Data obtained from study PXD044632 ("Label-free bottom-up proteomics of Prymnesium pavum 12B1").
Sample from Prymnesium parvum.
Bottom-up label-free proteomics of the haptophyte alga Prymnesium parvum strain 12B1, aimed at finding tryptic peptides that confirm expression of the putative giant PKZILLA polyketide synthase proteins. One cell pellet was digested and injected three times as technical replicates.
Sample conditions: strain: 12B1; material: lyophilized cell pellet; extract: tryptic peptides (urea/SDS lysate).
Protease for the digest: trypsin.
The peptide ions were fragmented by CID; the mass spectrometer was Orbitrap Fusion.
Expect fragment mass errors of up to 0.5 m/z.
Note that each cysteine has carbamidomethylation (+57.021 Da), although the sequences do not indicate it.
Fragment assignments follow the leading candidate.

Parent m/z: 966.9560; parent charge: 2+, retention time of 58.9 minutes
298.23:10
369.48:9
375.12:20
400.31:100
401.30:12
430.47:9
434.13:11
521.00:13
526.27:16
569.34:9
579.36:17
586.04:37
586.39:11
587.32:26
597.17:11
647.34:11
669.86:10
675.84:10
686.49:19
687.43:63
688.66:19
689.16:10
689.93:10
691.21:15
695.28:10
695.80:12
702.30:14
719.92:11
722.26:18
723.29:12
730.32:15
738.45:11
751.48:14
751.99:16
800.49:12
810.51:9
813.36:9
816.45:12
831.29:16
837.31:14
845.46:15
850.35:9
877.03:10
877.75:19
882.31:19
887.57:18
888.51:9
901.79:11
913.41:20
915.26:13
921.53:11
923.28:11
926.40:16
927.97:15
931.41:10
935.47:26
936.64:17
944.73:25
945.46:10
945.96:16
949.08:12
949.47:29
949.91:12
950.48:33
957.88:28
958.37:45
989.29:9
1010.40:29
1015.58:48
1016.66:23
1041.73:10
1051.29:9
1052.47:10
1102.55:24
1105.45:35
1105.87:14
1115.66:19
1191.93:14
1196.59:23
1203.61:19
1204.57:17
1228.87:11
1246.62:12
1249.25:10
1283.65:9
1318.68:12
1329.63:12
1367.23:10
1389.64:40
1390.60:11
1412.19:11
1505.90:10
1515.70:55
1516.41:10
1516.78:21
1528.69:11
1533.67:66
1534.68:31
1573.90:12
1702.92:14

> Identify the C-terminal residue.
R, that is, arginine.

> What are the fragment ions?
400.31 is y4, 586.39 is y6, 687.43 is y7, 800.49 is y8, 887.57 is y9, 1015.58 is y11, 1102.55 is y12, 1203.61 is y13, 1318.68 is y14, 1389.64 is y15, 730.32 is b7, 831.29 is b8, 1246.62 is b13, 1533.67 is b16, 526.27 is b5-H2O, 813.36 is b8-H2O, 1329.63 is b14-H2O, 1515.70 is b16-H2O, 587.32 is a6, 702.30 is a7, 958.37 is precursor-H2O²⁺, 401.30 is y4 isotope, 888.51 is y9 isotope, 1016.66 is y11 isotope, 1204.57 is y13 isotope, 1390.60 is y15 isotope, 1534.68 is b16 isotope

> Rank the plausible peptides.
LTEAEADTSAGSLTGEPAGR (0.99)